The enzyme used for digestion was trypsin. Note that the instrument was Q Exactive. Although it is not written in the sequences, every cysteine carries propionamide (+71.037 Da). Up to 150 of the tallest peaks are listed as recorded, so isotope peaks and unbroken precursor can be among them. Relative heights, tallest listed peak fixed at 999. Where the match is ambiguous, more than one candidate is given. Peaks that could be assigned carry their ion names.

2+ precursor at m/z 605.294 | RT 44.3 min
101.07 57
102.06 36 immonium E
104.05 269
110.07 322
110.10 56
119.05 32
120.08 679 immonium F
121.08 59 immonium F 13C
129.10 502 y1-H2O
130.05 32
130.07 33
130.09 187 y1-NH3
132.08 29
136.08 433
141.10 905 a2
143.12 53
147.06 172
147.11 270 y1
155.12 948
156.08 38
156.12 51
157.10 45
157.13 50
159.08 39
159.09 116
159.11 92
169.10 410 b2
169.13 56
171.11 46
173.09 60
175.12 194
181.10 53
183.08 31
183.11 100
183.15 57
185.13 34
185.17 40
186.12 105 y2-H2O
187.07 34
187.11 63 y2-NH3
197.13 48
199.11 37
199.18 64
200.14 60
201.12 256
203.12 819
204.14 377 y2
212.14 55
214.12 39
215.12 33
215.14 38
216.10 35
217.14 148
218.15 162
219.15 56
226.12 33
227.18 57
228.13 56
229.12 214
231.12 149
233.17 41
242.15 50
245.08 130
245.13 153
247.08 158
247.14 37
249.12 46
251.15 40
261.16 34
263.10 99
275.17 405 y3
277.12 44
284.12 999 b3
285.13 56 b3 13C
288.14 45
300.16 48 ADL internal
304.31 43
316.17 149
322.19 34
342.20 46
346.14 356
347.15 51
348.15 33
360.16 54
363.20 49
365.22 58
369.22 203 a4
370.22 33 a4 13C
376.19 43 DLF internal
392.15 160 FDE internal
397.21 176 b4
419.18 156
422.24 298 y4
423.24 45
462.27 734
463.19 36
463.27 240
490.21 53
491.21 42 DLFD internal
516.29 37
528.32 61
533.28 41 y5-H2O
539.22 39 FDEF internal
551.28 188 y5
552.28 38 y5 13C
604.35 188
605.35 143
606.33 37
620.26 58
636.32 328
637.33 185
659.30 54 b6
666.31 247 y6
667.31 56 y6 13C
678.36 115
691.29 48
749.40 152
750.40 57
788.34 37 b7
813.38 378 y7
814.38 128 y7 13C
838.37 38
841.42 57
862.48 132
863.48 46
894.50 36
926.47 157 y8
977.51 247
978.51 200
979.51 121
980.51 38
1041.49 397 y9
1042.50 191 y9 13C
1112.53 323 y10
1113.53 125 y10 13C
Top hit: PADLFDEFAGK, 99%
Modified residues: none; Formula: C56H80N12O18; Theoretical neutral mass: 1208.5714 Da; Intensity explained: 43%; Order not shown by the fragments: none